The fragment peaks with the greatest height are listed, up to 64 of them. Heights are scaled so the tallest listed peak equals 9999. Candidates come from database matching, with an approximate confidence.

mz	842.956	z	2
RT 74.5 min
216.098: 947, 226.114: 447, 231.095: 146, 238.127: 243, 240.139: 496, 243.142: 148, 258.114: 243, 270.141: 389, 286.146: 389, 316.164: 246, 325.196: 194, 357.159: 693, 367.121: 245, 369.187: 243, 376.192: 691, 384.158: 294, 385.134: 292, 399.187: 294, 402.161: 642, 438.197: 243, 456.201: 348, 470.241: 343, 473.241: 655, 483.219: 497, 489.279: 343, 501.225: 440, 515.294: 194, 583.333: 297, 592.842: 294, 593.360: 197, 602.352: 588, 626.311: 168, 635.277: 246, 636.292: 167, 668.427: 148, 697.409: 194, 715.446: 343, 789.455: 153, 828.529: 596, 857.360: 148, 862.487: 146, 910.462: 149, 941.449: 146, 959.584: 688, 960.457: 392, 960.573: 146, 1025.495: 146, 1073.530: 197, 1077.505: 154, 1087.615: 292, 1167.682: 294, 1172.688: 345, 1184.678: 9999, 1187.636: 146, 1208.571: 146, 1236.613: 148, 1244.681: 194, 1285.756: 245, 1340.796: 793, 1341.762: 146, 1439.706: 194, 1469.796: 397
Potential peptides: {"SQEGVPQMLILLSGGR": "near certain, 99%"}
Modifications: none
Chemical formula: C72H125N21O23S
Bond coverage: 11 of 15
Neutral mass: 1683.897 Da
Residues whose order the peaks leave open: S1-Q2, S13-R16
Marked peaks:
216.098  b2
357.159  int PQM
376.192  y4
384.158  b4-H2O
385.134  b4-NH3
402.161  b4
470.241  int PQML
483.219  b5-H2O
489.279  y5
501.225  b5
592.842  y11 2+
602.352  y6
715.446  y7
828.529  y8
959.584  y9
1087.615  y10
1184.678  y11
1340.796  y13
1469.796  y14

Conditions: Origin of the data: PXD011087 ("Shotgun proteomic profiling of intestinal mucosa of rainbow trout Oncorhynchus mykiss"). Biological source: Oncorhynchus mykiss. Experimental condition: material: posterior intestinal mucosa; treatment: mock exposure (sterile tryptic soya broth); time: 3 days post exposure; extract: FASP tryptic digest. Digestion protease: trypsin. Analysis was carried out on TripleTOF 5600.